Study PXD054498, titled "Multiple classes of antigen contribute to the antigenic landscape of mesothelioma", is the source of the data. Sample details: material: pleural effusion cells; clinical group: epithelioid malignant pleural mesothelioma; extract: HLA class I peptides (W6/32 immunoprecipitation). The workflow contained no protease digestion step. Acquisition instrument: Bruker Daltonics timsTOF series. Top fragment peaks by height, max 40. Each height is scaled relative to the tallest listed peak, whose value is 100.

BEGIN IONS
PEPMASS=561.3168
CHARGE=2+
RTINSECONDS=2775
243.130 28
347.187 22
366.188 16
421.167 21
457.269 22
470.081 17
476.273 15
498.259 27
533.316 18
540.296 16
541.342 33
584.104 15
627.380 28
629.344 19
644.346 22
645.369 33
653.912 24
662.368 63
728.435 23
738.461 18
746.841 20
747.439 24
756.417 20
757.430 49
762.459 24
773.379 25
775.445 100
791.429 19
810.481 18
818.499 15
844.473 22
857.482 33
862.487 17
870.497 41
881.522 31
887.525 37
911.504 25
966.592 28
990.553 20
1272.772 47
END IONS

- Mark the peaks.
  * 347.19 = y(3)
* 887.53 = y(7)
* 476.27 = b(4)
* 662.37 = b(5)
* 775.45 = b(6)
* 862.49 = b(7)
* 990.55 = b(8)
* 243.13 = y(2)-NH3
* 629.34 = y(5)-NH3
* 756.42 = y(6)-H2O
* 870.50 = y(7)-NH3
* 644.35 = b(5)-H2O
* 757.43 = b(6)-H2O
* 844.47 = b(7)-H2O
* 541.34 = LKWI internal

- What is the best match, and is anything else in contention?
  AYLKWISQI, probability 99%

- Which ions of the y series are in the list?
  y3 and y7.

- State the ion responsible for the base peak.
  m/z 775.445 is identified as b(6), representing the first 6 residues (AYLKWI), charge 1+.

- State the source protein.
  RAD50-interacting protein 1 (RINT1, Q6NUQ1), residues 160 to 168.

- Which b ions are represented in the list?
  b4, b5, b6, b7 and b8.